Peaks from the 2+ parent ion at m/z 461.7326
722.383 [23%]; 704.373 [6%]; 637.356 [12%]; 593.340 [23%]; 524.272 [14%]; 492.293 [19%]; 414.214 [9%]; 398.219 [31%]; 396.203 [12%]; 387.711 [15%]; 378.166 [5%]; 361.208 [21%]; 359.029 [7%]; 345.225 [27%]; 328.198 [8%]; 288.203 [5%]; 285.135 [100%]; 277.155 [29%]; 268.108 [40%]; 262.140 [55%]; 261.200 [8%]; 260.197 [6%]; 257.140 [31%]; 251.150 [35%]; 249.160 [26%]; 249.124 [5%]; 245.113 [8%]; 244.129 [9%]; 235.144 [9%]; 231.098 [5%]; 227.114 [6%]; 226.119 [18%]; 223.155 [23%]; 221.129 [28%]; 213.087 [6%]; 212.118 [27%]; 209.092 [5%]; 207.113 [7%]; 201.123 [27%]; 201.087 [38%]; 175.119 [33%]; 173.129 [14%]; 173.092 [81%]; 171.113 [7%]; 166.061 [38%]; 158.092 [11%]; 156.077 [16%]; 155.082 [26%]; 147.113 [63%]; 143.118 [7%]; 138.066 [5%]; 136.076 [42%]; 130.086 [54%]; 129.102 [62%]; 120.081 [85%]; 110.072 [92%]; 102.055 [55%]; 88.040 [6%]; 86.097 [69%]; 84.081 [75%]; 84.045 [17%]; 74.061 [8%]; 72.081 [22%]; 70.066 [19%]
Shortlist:
  AEETFGIR, 90%
Modifications: none | Elemental formula: C40H63N11O14 | Explained intensity: 30% | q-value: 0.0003 | Observed mass: 921.451 Da | Stretches of unproven order: A1-E2
Explained peaks:
  74.061 imm T
  84.045 imm E-H2O
  86.097 imm L/I
  102.055 imm E
  120.081 imm F
  158.092 y1-NH3
  173.092 a2
  175.119 y1
  201.087 b2
  288.203 y2
  328.198 y3-NH3
  345.225 y3
  378.166 int(ETF)
  492.293 y4
  593.340 y5
  704.373 y6-H2O
  722.383 y6
Probably co-isolated: FHLYVDK [z=2] - y1 147.113, y2 262.140, b2 285.135, y3 361.208, b3 398.219, y4 524.272, y5 637.356

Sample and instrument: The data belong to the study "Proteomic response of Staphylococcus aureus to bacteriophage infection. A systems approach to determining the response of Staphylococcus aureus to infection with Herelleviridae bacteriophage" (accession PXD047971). Sample origin: Staphylococcus aureus. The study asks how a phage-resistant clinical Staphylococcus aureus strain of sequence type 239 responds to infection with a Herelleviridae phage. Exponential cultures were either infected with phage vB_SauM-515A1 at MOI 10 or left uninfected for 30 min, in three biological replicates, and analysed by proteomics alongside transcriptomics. The digestion used trypsin. Instrument = Q Exactive HF.